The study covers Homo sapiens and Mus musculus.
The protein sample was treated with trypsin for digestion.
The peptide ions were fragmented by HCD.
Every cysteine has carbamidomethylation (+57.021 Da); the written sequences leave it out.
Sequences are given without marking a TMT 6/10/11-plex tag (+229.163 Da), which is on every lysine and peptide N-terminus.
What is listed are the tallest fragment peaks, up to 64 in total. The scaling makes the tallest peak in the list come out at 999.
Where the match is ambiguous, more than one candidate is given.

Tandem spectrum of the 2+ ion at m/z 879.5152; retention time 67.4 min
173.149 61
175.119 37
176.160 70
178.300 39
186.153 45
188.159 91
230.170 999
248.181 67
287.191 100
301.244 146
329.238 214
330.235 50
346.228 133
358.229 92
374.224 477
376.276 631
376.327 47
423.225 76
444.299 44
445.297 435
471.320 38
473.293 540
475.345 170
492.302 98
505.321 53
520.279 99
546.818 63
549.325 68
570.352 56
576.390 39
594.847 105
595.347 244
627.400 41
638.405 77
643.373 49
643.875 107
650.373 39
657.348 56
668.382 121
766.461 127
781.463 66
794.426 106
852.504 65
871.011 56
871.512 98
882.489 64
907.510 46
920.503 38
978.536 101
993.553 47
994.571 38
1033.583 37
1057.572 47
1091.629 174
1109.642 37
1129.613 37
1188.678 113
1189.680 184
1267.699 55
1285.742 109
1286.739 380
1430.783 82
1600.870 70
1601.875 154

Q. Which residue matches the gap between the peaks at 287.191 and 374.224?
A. Gap: 87.033 | Match: serine (S) | Residue mass: 87.032

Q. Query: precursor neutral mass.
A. 1757.016 Da, obtained as 2 × (m/z − 1.00728).

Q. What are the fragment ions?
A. 376.276 (y1 +K), 475.345 (y2 +V), 638.405 (y3 +Y), 766.461 (y4 +Q), 994.571 (y6 +LD), 1091.629 (y7 +P), 1188.678 (y8 +P), 594.847 (y8++), 1285.742 (y9 +P), 643.373 (y9++), 287.191 (b1 +G), 374.224 (b2 +S), 473.293 (b3 +V), 570.352 (b4 +P), 346.228 (a2), 445.297 (a3), 871.011 (prec-NH3++), 423.225 (internal PPLD), 520.279 (internal PPPLD), 230.170 (tag ion), 871.512 (prec-NH3++ M+1)

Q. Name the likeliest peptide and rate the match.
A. GSVPPPLDQYVK
Confidence: 99%

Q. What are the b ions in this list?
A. b1, b2, b3 and b4.

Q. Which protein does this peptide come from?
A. Putative lipid scramblase CLPTM1 (CLPTM1, O96005, Homo sapiens), residues 256 to 267 (other genes whose proteins hold it: 1).